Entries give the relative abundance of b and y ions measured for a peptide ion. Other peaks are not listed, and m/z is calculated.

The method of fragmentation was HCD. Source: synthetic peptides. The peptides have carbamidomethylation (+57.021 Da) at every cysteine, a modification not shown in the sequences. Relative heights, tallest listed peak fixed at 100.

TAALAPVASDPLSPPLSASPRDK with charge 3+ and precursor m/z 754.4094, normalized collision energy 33
- 147.113 | 36 "y1",
- 173.092 | 67 "b2",
- 244.129 | 100 "b3",
- 337.185 | 17 "y6++",
- 357.213 | 20 "b4",
- 428.250 | 19 "b5",
- 485.769 | 7 "y9++",
- 534.296 | 69 "y10++",
- 577.812 | 7 "y11++",
- 602.326 | 13 "y5",
- 673.363 | 9 "y6",
- 682.880 | 23 "y13++",
- 760.395 | 17 "y7",
- 819.428 | 16 "y16++",
- 917.489 | 77 "y18++",
- 953.007 | 16 "y19++",
- 970.532 | 25 "y9",
- 1067.584 | 73 "y10",
- 1154.616 | 17 "y11",
- 1364.753 | 53 "y13"

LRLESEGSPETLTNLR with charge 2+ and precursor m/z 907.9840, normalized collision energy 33
- 175.119 | 89 "y1",
- 270.192 | 36 "b2",
- 288.203 | 19 "y2",
- 383.277 | 9 "b3",
- 402.246 | 12 "y3",
- 472.264 | 4 "y8++",
- 503.294 | 21 "y4",
- 512.319 | 63 "b4",
- 549.775 | 5 "b10++",
- 599.351 | 13 "b5",
- 600.299 | 14 "b11++",
- 616.378 | 12 "y5",
- 656.841 | 5 "b12++",
- 707.365 | 10 "b13++",
- 717.425 | 60 "y6",
- 728.394 | 64 "b6",
- 764.386 | 6 "b14++",
- 785.415 | 10 "b7",
- 820.928 | 13 "b15++",
- 846.468 | 4 "y7",
- 851.442 | 11 "y15++",
- 872.447 | 56 "b8",
- 943.521 | 89 "y8",
- 1030.553 | 21 "y9",
- 1087.574 | 100 "y10",
- 1098.543 | 55 "b10",
- 1199.590 | 22 "b11",
- 1216.617 | 21 "y11",
- 1303.649 | 76 "y12",
- 1312.674 | 23 "b12",
- 1413.722 | 12 "b13",
- 1432.691 | 29 "y13",
- 1527.765 | 22 "b14",
- 1545.776 | 55 "y14",
- 1640.849 | 20 "b15"

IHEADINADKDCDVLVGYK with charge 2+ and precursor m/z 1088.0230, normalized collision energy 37
- 147.113 | 24 "y1",
- 251.150 | 100 "b2",
- 310.176 | 16 "y2",
- 367.198 | 43 "y3",
- 380.193 | 52 "b3",
- 451.230 | 8 "b4",
- 466.266 | 25 "y4",
- 566.257 | 38 "b5",
- 579.350 | 12 "y5",
- 678.419 | 11 "y6",
- 679.341 | 8 "b6",
- 749.317 | 6 "b13++",
- 793.384 | 6 "b7",
- 864.421 | 5 "b8",
- 953.476 | 6 "y8",
- 979.448 | 6 "b9",
- 1068.503 | 3 "y9",
- 1196.598 | 3 "y10",
- 1382.662 | 2 "y12",
- 1496.705 | 3 "y13",
- 1596.696 | 3 "b14"

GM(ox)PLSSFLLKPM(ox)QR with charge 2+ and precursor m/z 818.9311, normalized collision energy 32
- 175.119 | 7 "y1",
- 205.064 | 28 "b2",
- 302.117 | 7 "b3",
- 303.178 | 3 "y2",
- 415.201 | 10 "b4",
- 450.213 | 3 "y3",
- 451.268 | 1 "y7++",
- 502.233 | 4 "b5",
- 524.802 | 3 "y8++",
- 547.266 | 64 "y4",
- 568.318 | 4 "y9++",
- 594.328 | 2 "b11++",
- 611.834 | 13 "y10++",
- 668.376 | 6 "y11++",
- 675.361 | 31 "y5",
- 716.903 | 100 "y12++",
- 736.333 | 2 "b7",
- 788.445 | 35 "y6",
- 849.417 | 3 "b8",
- 901.529 | 24 "y7",
- 962.502 | 3 "b9",
- 1048.597 | 15 "y8",
- 1135.629 | 22 "y9",
- 1222.661 | 33 "y10",
- 1335.745 | 6 "y11",
- 1432.798 | 16 "y12"

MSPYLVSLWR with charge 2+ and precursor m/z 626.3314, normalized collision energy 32
- 175.119 | 9 "y1",
- 219.080 | 11 "b2",
- 316.133 | 1 "b3",
- 361.198 | 7 "y2",
- 474.282 | 9 "y3",
- 479.196 | 2 "b4",
- 517.295 | 54 "y8++",
- 560.811 | 3 "y9++",
- 561.314 | 55 "y4",
- 592.280 | 3 "b5",
- 660.383 | 75 "y5",
- 773.467 | 100 "y6",
- 936.530 | 55 "y7",
- 1033.583 | 55 "y8",
- 1120.615 | 10 "y9"

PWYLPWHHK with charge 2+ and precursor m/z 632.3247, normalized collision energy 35
- 147.113 | 23 "y1",
- 284.139 | 100 "b2",
- 284.172 | 26 "y2",
- 409.227 | 1 "y6++",
- 421.231 | 20 "y3",
- 447.203 | 50 "b3",
- 559.272 | 3 "b8++",
- 560.287 | 7 "b4",
- 583.798 | 3 "y8++",
- 607.310 | 8 "y4",
- 657.340 | 3 "b5",
- 704.363 | 64 "y5",
- 817.447 | 16 "y6",
- 980.510 | 28 "y7",
- 1166.589 | 10 "y8"

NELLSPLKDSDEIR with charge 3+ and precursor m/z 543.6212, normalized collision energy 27
- 175.119 | 2 "y1",
- 244.093 | 31 "b2",
- 288.203 | 8 "y2",
- 357.177 | 19 "b3",
- 417.246 | 4 "y3",
- 431.717 | 4 "y7++",
- 470.261 | 2 "b4",
- 488.259 | 1 "y8++",
- 532.273 | 25 "y4",
- 536.785 | 53 "y9++",
- 557.293 | 1 "b5",
- 580.301 | 65 "y10++",
- 619.305 | 5 "y5",
- 636.843 | 68 "y11++",
- 693.385 | 100 "y12++",
- 734.332 | 10 "y6",
- 757.907 | 11 "y13++",
- 862.427 | 5 "y7",
- 975.511 | 2 "y8",
- 1072.563 | 4 "y9",
- 1159.595 | 1 "y10",
- 1212.611 | 1 "b11"

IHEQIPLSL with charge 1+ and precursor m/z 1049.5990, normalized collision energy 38
- 219.134 | 4 "y2",
- 251.150 | 100 "b2",
- 380.193 | 90 "b3",
- 429.271 | 11 "y4",
- 508.251 | 62 "b4",
- 621.336 | 9 "b5"